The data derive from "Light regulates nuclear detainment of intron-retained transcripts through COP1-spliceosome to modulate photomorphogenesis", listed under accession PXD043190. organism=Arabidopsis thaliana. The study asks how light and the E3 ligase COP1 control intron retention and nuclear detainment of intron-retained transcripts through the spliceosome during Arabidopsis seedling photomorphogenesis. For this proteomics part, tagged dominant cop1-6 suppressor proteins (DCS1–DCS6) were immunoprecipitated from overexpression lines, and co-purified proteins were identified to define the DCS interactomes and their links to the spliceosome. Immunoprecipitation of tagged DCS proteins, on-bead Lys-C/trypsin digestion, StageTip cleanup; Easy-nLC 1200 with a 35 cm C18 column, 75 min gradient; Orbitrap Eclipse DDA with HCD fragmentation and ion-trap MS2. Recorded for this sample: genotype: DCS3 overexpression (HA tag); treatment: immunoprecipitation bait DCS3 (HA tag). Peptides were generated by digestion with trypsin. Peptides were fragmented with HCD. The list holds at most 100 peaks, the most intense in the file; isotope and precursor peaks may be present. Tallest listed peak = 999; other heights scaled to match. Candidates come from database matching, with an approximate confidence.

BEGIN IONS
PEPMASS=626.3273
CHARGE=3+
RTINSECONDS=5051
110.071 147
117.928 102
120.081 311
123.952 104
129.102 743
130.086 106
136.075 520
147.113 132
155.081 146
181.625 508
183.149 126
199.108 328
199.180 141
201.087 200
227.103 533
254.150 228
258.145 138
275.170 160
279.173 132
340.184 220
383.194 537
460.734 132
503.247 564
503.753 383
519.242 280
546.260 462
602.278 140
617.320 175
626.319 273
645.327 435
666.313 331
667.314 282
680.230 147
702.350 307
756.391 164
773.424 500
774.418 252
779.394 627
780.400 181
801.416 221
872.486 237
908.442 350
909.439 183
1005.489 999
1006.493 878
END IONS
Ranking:
1) VKPGVEYVPELFDEQK, very strong
Formula: C87H133N19O27; Calculated monoisotopic mass: 1875.9618 Da; Error: -0.9 ppm; Matched intensity: 79%; Backbone bonds with an ion: 8 of 15; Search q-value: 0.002; Neutral mass: 1875.960 Da; Order not fixed by the main ion series: V1-Y7, D13-E14
Assignments:
* 1005.489 = y8
* 1006.493 = y8 isotope
* 129.102 = y1-H2O
* 779.394 = y6
* 503.247 = y8++
* 383.194 = int PGVE
* 227.103 = int PE
* 136.075 = imm Y
* 773.424 = b7
* 546.260 = int PGVEY
* 645.327 = int PGVEYV
* 503.753 = y8++ isotope
* 908.442 = y7
* 666.313 = y5
* 199.108 = int PE-CO
* 120.081 = imm F
* 667.314 = y5 isotope
* 519.242 = y4
* 872.486 = b8
* 254.150 = int PGV
* 340.184 = int PEL
* 909.439 = y7 isotope
* 780.400 = y6 isotope
* 756.391 = b7-NH3
* 275.170 = y2
* 155.081 = int PG
* 602.278 = int PELFD
* 258.145 = y2-NH3
* 147.113 = y1
* 130.086 = y1-NH3